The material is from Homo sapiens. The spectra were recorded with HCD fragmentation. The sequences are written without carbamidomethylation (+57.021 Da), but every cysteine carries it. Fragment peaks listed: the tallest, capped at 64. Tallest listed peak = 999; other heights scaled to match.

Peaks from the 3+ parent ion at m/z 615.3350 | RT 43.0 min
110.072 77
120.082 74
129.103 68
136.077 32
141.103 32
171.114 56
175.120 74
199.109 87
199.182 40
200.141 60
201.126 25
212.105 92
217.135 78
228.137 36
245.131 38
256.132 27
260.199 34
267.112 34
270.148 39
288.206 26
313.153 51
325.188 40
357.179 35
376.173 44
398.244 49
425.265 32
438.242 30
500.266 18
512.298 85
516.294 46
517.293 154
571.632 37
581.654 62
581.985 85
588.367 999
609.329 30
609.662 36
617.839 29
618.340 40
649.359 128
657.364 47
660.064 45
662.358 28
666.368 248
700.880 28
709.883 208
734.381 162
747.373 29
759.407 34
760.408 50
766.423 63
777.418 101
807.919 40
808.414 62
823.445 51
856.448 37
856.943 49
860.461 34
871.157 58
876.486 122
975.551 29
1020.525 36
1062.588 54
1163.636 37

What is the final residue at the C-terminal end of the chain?
Arginine, symbol R.

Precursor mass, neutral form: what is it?
1842.983 Da, the result of (m/z minus 1.00728) times 3.

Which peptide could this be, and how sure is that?
TPNISPATSVVQHSHLR (99%)

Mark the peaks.
110.072 (imm(H)) | 171.114 (a2) | 175.120 (y1) | 199.109 (b2) | 256.132 (int SPA) | 270.148 (int PAT) | 288.206 (y2) | 313.153 (b3) | 325.188 (int PNI) | 357.179 (int SPAT) | 425.265 (y3) | 512.298 (y4) | 581.654 (y16+++) | 581.985 (y16+++ M+1) | 609.329 (precursor-H2O+++) | 609.662 (precursor-NH3+++) | 617.839 (y11++) | 618.340 (y11++ M+1) | 649.359 (y5) | 657.364 (y12-H2O++) | 666.368 (y12++) | 700.880 (y13-H2O++) | 709.883 (y13++) | 759.407 (y6-H2O) | 766.423 (y14++) | 777.418 (y6) | 823.445 (y15++) | 876.486 (y7) | 975.551 (y8) | 1062.588 (y9) | 1163.636 (y10)